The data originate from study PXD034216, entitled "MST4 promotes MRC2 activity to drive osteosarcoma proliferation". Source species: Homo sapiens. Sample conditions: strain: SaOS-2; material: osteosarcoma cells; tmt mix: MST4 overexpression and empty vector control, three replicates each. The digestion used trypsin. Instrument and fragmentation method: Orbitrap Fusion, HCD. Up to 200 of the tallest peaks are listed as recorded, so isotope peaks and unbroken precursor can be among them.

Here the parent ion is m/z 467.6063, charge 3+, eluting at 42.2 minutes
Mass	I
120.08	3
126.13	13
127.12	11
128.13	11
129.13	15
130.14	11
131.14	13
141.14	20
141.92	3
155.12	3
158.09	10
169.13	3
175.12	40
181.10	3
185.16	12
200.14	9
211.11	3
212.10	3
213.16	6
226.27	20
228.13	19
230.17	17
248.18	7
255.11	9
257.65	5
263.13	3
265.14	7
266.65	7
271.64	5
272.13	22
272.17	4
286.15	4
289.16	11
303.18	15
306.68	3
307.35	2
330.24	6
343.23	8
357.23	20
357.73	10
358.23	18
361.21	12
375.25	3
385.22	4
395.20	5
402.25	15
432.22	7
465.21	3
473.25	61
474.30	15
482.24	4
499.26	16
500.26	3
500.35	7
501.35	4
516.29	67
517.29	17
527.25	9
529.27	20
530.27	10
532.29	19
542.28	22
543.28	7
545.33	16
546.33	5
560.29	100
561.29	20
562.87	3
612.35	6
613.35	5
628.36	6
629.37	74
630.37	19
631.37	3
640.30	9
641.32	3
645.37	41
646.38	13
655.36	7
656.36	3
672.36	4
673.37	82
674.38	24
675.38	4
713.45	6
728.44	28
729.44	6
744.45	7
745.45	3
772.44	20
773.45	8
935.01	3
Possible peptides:
* [+229.1629]-QDSLVINLNR (prob. 99%)
Elemental formula: C57[13C]4H106N17[15N]O19; Intensity explained: 74%; Bonds covered: 9 of 9; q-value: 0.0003; Protein match: FACT complex subunit SPT16 (SUPT16H, Q9Y5B9); Taxon: Homo sapiens; Precursor neutral mass: 1399.797 Da; Order not shown by the fragments: none
Peaks accounted for: b3 = 560.29, b4 = 673.37, y5 = 629.37, y4 = 516.29, b2 = 473.25, a4 = 645.37, y1 = 175.12, y6 = 728.44, b4 13C = 674.38, b3-H2O = 542.28, y2-NH3 = 272.13, b3 13C = 561.29, b5 = 772.44, a3 = 532.29, y5 13C = 630.37, int IN = 228.13, b1 = 358.23, tag ion = 230.17, y4 13C = 517.29, y4-NH3 = 499.26, tag reporter = 129.13, y3 = 402.25, tag reporter = 126.13, tag reporter = 131.14, a4 13C = 646.38, int LV-CO = 185.16, tag reporter = 128.13, y2 = 289.16, tag reporter = 130.14, tag reporter = 127.12, y1-NH3 = 158.09, int IN-CO = 200.14, b5 13C = 773.45, a5 = 744.45, b4-H2O = 655.36, b3-H2O 13C = 543.28, y5-NH3 = 612.35, y6 13C = 729.44, a1 = 330.24, int LV = 213.16, y5-NH3 13C = 613.35, b4 13C2 = 675.38, y3-NH3 = 385.22, a5 13C = 745.45, y4-NH3 13C = 500.26, y5 13C2 = 631.37